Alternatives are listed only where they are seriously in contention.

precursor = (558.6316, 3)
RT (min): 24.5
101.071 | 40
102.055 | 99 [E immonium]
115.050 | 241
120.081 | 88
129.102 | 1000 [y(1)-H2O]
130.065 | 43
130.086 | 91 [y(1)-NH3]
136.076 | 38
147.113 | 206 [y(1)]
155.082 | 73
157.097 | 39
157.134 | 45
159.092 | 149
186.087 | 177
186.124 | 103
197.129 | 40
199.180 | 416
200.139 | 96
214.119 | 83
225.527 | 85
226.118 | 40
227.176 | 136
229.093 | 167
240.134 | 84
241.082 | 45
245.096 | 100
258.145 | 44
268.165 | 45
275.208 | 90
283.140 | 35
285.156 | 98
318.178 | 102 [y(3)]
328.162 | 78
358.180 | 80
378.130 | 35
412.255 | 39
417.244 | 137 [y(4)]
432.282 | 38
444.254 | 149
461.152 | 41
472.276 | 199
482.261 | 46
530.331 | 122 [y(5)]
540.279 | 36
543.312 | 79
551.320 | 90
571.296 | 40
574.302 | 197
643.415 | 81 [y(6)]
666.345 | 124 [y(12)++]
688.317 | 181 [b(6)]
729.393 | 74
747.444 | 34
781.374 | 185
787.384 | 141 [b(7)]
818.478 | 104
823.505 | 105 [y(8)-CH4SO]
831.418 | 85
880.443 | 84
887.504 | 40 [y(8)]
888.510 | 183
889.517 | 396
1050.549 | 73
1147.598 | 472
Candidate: VKDTEDVPM[Oxidation]ILVGNK
How sure: firm, 99%
Molecular formula: C72H124N18O25S
Theoretical neutral mass: 1672.8706 Da
Precursor error: +1.4 ppm
Matched intensity: 31%
Backbone bonds with an ion: 8 of 14
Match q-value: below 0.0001
Observed mass: 1672.873 Da

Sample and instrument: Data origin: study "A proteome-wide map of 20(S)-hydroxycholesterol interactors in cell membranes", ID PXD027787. In terms of species, the sample is from Mus musculus. Sample details: strain: NIH3T3; material: cell lysate; extract: biotinylated 20(S)-hydroxycholesterol probe pulldown. Proteins were digested with trypsin. The method of fragmentation was HCD.